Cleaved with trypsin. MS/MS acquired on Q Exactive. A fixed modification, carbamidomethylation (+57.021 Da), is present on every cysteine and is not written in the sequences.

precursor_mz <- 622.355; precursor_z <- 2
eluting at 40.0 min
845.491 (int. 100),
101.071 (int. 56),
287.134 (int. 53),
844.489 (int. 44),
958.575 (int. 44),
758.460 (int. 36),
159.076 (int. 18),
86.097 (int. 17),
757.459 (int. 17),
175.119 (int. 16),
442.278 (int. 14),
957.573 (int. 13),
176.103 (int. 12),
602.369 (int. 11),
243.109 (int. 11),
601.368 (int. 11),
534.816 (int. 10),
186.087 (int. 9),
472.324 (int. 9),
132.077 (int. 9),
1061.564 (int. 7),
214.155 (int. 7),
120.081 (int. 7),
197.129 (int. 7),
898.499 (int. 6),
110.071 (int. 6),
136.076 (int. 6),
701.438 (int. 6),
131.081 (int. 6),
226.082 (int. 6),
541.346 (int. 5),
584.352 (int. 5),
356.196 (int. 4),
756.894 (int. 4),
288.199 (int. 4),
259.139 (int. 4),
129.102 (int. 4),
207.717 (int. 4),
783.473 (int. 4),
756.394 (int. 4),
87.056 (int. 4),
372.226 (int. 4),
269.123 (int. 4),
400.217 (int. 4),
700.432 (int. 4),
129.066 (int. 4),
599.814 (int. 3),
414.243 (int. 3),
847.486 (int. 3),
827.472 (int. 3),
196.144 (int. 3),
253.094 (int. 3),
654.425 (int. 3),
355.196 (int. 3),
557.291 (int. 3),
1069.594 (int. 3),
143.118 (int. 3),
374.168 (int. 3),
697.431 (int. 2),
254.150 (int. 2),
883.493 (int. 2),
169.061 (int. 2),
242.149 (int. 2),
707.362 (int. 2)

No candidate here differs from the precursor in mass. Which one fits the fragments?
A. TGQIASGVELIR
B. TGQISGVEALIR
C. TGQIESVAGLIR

B; TGQISGVEALIR.

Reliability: 0.99
Peak identities:
Q immonium: 101.07
b3: 287.13
y8: 844.49
b2: 159.08
L/I immonium: 86.10
y7: 757.46
y1: 175.12
y9: 957.57
y5: 601.37
y4: 472.32
a2: 131.08
y2: 288.20
a3: 259.14
a4: 372.23
b3-H2O: 269.12
b4: 400.22
y6: 700.43
y8-NH3: 827.47
b11: 1069.59